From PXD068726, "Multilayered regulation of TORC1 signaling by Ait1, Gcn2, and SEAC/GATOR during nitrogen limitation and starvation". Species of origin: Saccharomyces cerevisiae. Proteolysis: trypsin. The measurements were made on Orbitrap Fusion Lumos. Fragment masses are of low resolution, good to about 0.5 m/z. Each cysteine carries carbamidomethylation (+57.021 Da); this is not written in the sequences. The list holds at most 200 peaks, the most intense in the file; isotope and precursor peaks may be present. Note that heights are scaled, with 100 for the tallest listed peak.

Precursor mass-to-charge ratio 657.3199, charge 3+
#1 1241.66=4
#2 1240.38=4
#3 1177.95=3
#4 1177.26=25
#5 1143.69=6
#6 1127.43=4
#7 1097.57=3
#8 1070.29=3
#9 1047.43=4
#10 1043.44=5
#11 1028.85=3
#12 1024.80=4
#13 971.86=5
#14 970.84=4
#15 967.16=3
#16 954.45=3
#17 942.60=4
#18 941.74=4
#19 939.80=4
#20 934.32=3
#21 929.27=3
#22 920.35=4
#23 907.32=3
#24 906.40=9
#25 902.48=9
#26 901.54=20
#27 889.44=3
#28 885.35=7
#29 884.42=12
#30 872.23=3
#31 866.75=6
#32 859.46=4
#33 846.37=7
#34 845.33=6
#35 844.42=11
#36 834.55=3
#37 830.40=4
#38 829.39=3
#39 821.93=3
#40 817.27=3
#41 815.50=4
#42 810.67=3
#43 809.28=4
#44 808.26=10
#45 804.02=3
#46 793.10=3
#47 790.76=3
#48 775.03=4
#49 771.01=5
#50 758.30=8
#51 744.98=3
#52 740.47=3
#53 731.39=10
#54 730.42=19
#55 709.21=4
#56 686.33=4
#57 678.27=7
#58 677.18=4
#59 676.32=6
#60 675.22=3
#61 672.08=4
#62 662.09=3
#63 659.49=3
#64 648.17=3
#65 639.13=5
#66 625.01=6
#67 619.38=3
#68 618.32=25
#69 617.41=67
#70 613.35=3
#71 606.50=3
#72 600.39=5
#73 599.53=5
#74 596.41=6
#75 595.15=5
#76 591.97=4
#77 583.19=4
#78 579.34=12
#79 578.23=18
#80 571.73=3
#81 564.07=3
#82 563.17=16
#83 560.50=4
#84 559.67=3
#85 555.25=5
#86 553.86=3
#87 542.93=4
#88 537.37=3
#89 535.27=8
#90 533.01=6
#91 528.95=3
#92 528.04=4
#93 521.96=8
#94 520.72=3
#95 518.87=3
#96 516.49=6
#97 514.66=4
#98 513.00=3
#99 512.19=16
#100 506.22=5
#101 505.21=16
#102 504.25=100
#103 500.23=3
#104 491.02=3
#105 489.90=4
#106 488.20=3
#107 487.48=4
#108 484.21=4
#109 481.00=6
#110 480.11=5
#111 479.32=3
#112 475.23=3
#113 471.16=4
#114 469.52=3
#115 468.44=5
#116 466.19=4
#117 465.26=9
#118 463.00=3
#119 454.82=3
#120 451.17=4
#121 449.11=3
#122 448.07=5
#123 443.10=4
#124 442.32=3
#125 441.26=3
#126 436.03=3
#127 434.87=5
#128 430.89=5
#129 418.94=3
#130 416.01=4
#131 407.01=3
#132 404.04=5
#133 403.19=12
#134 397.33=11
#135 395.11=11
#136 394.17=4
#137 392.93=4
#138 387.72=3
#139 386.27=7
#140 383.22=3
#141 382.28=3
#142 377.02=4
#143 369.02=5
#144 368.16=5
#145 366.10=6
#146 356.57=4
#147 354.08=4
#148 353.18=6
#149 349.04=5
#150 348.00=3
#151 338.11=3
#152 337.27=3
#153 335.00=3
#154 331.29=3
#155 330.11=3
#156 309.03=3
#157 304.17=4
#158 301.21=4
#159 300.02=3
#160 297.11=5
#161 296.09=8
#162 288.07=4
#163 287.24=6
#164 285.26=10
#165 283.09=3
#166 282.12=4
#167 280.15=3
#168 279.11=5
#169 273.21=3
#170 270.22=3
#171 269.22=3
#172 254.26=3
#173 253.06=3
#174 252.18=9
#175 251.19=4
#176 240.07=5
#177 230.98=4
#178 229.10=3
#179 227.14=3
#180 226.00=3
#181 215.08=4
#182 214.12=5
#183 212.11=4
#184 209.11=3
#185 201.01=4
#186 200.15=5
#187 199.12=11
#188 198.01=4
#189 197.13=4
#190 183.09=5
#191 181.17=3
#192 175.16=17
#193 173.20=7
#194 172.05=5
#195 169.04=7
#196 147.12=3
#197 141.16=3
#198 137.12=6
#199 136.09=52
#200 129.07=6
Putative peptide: VNT(+79.97)PAIDDYGNLITVER, 99%
Monoisotopic mass: 1968.9194 Da; Bond coverage: 13 of 16; Order not fixed by the main ion series: V1-N2, P4-A5
Assignments: 136.09 is imm(Y), 175.16 is y1, 214.12 is b2, 304.17 is y2, 395.11 is b3, 403.19 is y3, 465.26 is b5-H3PO4, 504.25 is y4, 505.21 is y4 M+1, 535.27 is b9++, 563.17 is b5, 564.07 is b5 M+1, 578.23 is b6-H3PO4, 617.41 is y5, 618.32 is y5 M+1, 676.32 is b6, 730.42 is y6, 731.39 is y6 M+1, 844.42 is y7, 845.33 is y7 M+1, 884.42 is y8-NH3, 885.35 is y8-NH3 M+1, 901.54 is y8, 902.48 is y8 M+1, 906.40 is b8, 907.32 is b8 M+1